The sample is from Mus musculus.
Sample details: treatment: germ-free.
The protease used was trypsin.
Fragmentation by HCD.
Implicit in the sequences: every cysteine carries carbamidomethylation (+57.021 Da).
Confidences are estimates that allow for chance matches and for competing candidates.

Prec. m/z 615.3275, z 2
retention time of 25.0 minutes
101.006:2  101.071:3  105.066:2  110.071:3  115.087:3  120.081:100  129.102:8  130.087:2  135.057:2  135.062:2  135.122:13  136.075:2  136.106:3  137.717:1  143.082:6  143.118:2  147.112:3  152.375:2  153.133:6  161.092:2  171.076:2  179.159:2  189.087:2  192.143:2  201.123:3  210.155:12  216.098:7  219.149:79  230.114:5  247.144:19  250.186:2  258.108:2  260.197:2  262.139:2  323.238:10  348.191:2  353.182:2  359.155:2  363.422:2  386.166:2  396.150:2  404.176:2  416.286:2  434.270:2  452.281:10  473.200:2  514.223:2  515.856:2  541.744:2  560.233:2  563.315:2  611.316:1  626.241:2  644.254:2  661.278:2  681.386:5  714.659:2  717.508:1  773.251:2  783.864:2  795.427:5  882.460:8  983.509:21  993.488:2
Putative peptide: FVTSNTQELGK(+6)
Assignment confidence: secure, 99%
Molecular formula: C47[13C]6H86N14O19
Monoisotopic mass: 1228.6395 Da
Error: +0.8 ppm
Share of listed intensity explained: 81%
Bond coverage: 8 of 10
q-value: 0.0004
Source protein: Serrate RNA effector molecule homolog (Srrt, Q99MR6)
Precursor neutral mass: 1228.640 Da
Order not shown by the fragments: F1-V2, T6-Q7
Annotation:
153.133 → y1
210.155 → y2
323.238 → y3
452.281 → y4
681.386 → y6
795.427 → y7
882.460 → y8
983.509 → y9
247.144 → b2
348.191 → b3
135.122 → y1-18
136.106 → y1-17
192.143 → y2-18
434.270 → y4-18
563.315 → y5-17
219.149 → a2
161.092 → internal TS-28
171.076 → internal TS-18
189.087 → internal TS
201.123 → internal VT
216.098 → internal NT
230.114 → internal TQ
258.108 → internal QE
359.155 → internal TQE
404.176 → internal TSNT
473.200 → internal NTQE
101.071 → Imm-Q
120.081 → Imm-F